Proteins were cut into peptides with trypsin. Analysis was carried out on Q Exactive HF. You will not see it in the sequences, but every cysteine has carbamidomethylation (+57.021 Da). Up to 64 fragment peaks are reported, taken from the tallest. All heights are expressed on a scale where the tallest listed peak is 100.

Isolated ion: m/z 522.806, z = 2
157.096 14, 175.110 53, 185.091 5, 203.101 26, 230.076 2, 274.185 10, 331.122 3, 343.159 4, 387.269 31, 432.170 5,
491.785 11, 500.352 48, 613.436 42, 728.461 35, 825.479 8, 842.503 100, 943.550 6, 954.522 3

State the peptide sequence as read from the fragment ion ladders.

Converting the precursor at m/z 522.806 (2+) to neutral mass gives 1043.597 Da.

y ladder, read from the C-terminal end, beginning with water plus a proton (19.018):
y2 274.185: +255.167 = perhaps R + V (order unknown)
y3 387.269: +113.084 = L/I
y4 500.352: +113.083 = L/I
y5 613.436: +113.084 = L/I
y6 728.461: +115.025 = D
y7 842.503: +114.042 = N
y8 943.550: +101.047 = T
Intact peptide (MH+) less the final y ion: 101.05 = T

b ladder, read from the N-terminal end, beginning with a proton (1.007):
b2 203.101: +202.094 = perhaps A + M, or T + T (order unknown)
b4 432.170: +229.069 = perhaps D + N (order unknown)

Partial sequence: TTNDLLL<255.167>. I and L are not distinguished.

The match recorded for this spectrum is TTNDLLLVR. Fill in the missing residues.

The gap of 255.167 is VR, calculated 255.170.
The peptide's calculated mass is 1043.598 Da.

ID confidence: 99%
Peak identities: 185.09 (b_2-H2O), 203.10 (b_2), 230.08 (ND internal), 274.19 (y_2), 331.12 (TND internal), 343.16 (NDL internal), 387.27 (y_3), 432.17 (b_4), 500.35 (y_4), 613.44 (y_5), 728.46 (y_6), 825.48 (y_7-NH3), 842.50 (y_7), 943.55 (y_8)